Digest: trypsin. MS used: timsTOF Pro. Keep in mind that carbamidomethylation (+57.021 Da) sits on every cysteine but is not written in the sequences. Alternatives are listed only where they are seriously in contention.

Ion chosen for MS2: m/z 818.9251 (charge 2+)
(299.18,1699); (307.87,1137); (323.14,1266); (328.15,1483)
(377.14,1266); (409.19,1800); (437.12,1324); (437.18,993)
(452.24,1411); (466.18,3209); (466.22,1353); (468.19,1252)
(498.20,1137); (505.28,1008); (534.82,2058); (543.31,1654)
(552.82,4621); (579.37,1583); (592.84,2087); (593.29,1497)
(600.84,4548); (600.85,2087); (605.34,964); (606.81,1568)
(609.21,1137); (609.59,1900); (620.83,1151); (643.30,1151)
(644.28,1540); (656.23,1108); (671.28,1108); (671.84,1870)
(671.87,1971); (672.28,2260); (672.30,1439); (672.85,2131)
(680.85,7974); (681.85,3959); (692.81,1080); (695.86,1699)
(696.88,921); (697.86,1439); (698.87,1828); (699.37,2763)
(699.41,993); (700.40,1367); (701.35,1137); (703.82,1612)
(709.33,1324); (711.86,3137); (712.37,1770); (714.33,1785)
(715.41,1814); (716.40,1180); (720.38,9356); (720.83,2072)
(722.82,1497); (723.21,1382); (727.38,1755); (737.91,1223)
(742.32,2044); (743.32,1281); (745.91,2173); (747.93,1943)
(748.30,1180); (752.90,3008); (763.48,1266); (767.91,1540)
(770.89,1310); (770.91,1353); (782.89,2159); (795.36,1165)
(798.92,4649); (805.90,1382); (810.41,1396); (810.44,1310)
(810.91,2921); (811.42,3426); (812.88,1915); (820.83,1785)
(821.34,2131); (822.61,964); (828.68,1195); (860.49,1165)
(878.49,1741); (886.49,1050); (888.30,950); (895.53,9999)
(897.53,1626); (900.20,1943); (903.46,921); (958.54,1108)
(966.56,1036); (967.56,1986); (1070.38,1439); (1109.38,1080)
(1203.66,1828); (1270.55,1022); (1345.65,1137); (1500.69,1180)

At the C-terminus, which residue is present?
Asparagine, written N.

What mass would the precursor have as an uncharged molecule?
The neutral mass is 1635.836 Da, from (m/z − 1.00728) × 2.

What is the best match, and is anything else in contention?
YICPHAPVRPVTLN
Estimated confidence: 99%
Alternative assignments: none found

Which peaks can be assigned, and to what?
409.19 → a3
437.18 → b3
543.31 → y5
600.85 → y11++
671.87 → y12-H2O++
680.85 → y12++
699.41 → y6
742.32 → b6
752.90 → b13++
810.44 → precursor-NH3++
895.53 → y8
966.56 → y9